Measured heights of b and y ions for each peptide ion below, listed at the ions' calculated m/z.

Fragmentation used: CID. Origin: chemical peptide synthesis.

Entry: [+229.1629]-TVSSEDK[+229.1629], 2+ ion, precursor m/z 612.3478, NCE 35
331.2179 240 b1
376.2757 999 y1
430.2863 200 b2
447.2425 10 y6 2+
491.3027 200 y2
517.3184 130 b3
604.3503 80 b4
620.3453 50 y3
707.3773 150 y4
733.3929 190 b5
794.4093 460 y5
848.4199 969 b6
893.4777 270 y6

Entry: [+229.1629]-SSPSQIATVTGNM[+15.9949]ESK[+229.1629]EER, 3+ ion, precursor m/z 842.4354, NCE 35
304.1616 196 y2
317.2022 98 b1
395.7346 59 y4 2+
404.2343 196 b2
433.2041 59 y3
439.2507 490 y5 2+
501.2870 118 b3
503.7720 78 y6 2+
577.2897 39 y7 2+
588.3190 78 b4
634.3112 59 y8 2+
662.8218 98 y9 2+
713.3457 215 y10 2+
716.3776 607 b5
762.8799 78 y11 2+
790.4620 157 y4
813.4037 98 y12 2+
829.4617 176 b6
877.4941 118 y5
900.4988 255 b7
905.4644 98 y14 2+
969.4937 20 y15 2+
1001.5465 176 b8
1006.5367 118 y6
1013.0096 39 y16 2+
1047.0510 157 b16 2+
1061.5360 333 y17 2+
1100.6149 137 b9
1105.0520 157 y18 2+
1111.5724 568 b17 2+
1153.5720 999 y7
1176.0936 313 b18 2+
1201.6626 98 b10
1258.6841 39 b11
1267.6150 39 y8
1324.6365 118 y9
1372.7269 39 b12
1425.6841 137 y10
1524.7526 20 y11
1625.8002 20 y12
1648.8049 20 b14

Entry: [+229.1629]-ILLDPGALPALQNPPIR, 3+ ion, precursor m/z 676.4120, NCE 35
343.2543 90 b1
385.2558 40 y3
454.7693 20 y8 2+
456.3383 20 b2
482.3085 639 y4
503.2956 999 y9 2+
569.4224 30 b3
595.3562 20 y11 2+
596.3515 430 y5
623.8669 40 y12 2+
684.4493 150 b4
724.4100 200 y6
781.5021 10 b5
837.4941 80 y7
838.5236 100 b6
842.9908 20 y16 2+
908.5312 70 y8
909.5607 569 b7
1005.5840 739 y9
1022.6448 779 b8
1118.6681 10 y10
1190.7346 30 b10
1303.8187 20 b11
1545.9202 40 b13